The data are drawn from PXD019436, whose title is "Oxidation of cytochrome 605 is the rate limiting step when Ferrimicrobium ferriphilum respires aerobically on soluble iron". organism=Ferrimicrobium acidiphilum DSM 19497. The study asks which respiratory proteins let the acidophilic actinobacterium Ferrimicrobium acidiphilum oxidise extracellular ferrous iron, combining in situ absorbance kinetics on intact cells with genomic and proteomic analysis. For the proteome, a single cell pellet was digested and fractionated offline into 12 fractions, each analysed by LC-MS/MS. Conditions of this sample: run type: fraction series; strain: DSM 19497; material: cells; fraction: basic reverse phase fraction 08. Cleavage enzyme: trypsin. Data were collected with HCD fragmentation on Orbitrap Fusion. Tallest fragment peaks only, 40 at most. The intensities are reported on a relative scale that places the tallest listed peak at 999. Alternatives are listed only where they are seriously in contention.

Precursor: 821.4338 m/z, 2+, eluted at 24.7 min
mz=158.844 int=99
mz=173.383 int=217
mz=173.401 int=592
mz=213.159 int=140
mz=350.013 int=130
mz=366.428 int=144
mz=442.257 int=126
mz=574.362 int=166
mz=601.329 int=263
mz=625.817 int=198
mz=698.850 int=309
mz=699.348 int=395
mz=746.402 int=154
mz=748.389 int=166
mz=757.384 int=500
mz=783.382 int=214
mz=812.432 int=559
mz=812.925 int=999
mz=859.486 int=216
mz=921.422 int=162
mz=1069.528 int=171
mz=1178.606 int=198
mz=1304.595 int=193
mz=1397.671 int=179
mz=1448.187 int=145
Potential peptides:
- KPTHGFDIGDTVQVK, very high
PTMs: none
Mass error: +0.5 ppm
Cleavages seen: 7 of 14
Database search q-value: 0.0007
Precursor neutral mass: 1640.853 Da
What each peak is:
* 574.362 = y(5)
* 746.402 = y(7)
* 859.486 = y(8)
* 1178.606 = y(11)
* 757.384 = y(14)(2+)
* 783.382 = b(7)
* 698.850 = b(13)(2+)
* 748.389 = b(14)(2+)
* 625.817 = b(12)-H2O(2+)
* 812.432 = parent-H2O(2+)
* 812.925 = parent-NH3(2+)
* 699.348 = b(13)(2+) 13C